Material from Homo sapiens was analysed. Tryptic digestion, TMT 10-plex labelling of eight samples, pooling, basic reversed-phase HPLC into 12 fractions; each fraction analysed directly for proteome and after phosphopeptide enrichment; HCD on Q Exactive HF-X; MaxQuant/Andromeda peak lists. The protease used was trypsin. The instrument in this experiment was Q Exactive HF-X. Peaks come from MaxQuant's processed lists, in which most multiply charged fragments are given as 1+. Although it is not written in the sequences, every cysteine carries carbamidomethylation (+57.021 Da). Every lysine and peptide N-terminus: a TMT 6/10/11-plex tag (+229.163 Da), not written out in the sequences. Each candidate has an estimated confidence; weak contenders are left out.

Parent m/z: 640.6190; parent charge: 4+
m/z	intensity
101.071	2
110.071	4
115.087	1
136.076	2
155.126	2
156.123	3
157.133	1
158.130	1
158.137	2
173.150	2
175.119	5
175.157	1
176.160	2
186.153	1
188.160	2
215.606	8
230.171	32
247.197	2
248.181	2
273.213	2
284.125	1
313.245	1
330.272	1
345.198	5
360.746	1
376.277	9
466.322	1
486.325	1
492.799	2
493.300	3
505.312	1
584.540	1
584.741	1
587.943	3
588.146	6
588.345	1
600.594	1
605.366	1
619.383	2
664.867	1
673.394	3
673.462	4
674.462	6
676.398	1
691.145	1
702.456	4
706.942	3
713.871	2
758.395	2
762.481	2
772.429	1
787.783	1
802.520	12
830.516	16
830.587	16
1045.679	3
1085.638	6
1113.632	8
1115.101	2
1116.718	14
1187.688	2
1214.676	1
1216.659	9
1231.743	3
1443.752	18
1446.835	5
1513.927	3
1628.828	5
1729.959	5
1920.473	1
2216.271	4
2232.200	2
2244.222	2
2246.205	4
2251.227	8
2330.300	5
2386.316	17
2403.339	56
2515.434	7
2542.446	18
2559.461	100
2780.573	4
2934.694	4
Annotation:
y1 +K: 376.28
y3 +PK: 830.59
y4^2 +T: 466.32
y5 +N: 1045.68
y6 +A: 1116.72
y7 +D: 1231.74
y8^2 +N: 673.39
y9 +T: 1446.84
y12 +PGE: 1729.96
b1 +D: 345.20
b2 +K: 702.46
b3 +Q: 830.52
b5^2 +PG: 492.80
b6 +E: 1113.63
b7 +T: 1214.68
b8^2 +N: 664.87
b9 +D: 1443.75
b11 +AN: 1628.83
b9-NH3^2: 713.87
a2: 674.46
a3: 802.52
a6: 1085.64
precursor: 2559.46
internal PGE: 284.13
imm. Q: 101.07
cleaved tag: 230.17
Proposed peptide: DKQPGETNDANTPKK
Match probability: 99%
Modifications: only the fixed ones
Molecular formula: C99[13C]16H191N25[15N]4O35
Monoisotopic mass: 2558.4476 Da
Matched intensity: 55%
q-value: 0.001
Taxon: Homo sapiens
Measured neutral mass: 2558.447 Da
Order not shown by the fragments: P4-G5, P13-K14